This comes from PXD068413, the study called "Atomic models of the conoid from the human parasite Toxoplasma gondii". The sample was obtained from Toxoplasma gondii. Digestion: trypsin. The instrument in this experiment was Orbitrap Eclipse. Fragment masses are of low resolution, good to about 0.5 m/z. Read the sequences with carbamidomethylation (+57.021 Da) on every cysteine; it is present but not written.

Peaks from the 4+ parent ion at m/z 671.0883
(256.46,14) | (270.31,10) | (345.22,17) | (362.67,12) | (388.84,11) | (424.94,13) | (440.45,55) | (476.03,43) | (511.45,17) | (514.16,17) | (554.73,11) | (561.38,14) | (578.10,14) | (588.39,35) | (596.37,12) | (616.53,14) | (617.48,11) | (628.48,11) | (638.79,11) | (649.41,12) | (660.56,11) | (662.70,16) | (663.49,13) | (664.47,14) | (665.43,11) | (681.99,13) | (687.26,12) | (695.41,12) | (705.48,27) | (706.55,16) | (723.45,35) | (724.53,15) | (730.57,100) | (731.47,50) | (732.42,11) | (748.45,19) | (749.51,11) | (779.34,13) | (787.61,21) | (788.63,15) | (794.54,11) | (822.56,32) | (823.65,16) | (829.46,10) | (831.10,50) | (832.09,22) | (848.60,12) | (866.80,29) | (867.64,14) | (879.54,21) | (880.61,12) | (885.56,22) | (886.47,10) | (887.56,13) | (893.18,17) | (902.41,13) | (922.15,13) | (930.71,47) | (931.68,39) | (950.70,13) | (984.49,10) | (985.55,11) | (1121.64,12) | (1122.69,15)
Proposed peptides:
  STRPPPSVGAASNPLQHVHCPSAASR (prob. 99%)
Formula: C112H181N39O36S
Mass error: -0.4 ppm
Matched intensity: 59%
Bonds covered: 15 of 25
Order taken from the database: S1-R3, P6-S7, L15-Q16, P21-R26
Assigned peaks: 588.39 = y(6), 748.45 = y(7), 885.56 = y(8), 984.49 = y(9), 1121.64 = y(10), 681.99 = y(12)²⁺, 730.57 = y(13)²⁺, 787.61 = y(14)²⁺, 831.10 = y(15)²⁺, 866.80 = y(16)²⁺, 930.71 = y(18)²⁺, 345.22 = b(3), 270.31 = b(5)²⁺, 723.45 = b(7), 822.56 = b(8), 879.54 = b(9), 440.45 = b(9)²⁺, 950.70 = b(10), 476.03 = b(10)²⁺, 660.56 = b(14)²⁺, 705.48 = b(7)-H2O, 695.41 = a(7), 794.54 = a(8), 511.45 = b(11)²⁺ or a(5), 706.55 = b(7)-H2O+i, 724.53 = b(7)+i, 749.51 = y(7)+i, 823.65 = b(8)+i, 880.61 = b(9)+i, 886.47 = y(8)+i